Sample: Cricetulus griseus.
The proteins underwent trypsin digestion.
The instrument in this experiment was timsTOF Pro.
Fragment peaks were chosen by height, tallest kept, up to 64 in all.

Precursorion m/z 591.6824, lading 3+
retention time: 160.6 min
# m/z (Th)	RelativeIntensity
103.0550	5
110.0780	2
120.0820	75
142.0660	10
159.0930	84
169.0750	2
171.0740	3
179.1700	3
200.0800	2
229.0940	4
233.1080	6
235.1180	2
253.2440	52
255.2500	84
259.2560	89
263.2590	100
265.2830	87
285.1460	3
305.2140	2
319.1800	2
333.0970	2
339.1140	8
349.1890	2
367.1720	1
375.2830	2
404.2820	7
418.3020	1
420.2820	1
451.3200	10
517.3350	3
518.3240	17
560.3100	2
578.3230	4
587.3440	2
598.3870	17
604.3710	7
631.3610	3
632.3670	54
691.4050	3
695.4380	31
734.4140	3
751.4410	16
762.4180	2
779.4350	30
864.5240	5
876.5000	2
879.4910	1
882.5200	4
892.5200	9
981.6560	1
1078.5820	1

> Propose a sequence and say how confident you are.
[+304.2071]-VNNFLWPFK[+304.2071] (confidence 99%)

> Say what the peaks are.
* 120.0820 = Imm-F
* 159.0930 = Imm-W
* 305.2140 = intact tag
* 404.2820 = b(1)
* 451.3200 = y(1)
* 518.3240 = b(2)
* 598.3870 = y(2)
* 604.3710 = a(3)
* 632.3670 = b(3)
* 695.4380 = y(3)
* 751.4410 = a(4)
* 779.4350 = b(4)
* 864.5240 = a(5)
* 892.5200 = b(5)

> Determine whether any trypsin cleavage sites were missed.
No missed cleavages.